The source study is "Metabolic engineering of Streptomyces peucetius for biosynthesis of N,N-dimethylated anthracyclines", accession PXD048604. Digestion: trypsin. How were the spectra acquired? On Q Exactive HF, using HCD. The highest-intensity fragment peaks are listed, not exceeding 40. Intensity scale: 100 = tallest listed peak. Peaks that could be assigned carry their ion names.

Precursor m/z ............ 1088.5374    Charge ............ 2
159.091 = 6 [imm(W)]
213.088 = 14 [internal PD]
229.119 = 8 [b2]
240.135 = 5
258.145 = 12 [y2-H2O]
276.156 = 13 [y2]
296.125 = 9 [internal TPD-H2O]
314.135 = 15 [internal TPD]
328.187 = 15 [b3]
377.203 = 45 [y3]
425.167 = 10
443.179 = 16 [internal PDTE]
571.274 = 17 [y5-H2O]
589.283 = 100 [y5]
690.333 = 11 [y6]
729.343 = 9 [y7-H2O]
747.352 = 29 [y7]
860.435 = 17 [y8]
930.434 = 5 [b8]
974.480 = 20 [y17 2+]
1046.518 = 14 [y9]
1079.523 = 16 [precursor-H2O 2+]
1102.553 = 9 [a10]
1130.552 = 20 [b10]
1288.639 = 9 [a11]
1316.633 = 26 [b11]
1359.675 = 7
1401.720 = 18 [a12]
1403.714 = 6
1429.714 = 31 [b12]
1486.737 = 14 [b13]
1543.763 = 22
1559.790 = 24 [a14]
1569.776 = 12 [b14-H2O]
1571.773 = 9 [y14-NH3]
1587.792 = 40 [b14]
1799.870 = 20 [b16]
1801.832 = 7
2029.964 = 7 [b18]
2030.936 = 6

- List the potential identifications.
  {"LDVMEADRTVWLGTPDTEK": 0.99}

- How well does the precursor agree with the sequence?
  The m/z calculates to 1088.5332, so the error is +3.9 ppm.

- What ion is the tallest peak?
  Ion: y5. m/z: 589.283. Corresponds to the last 5 residues (PDTEK), charge 1+.

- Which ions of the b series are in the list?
  b2, b3, b8, b10, b11, b12, b13, b14, b16 and b18.

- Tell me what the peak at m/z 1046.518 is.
  At m/z 1046.518 the ion is y9, which denotes the last 9 residues (WLGTPDTEK), charge 1+.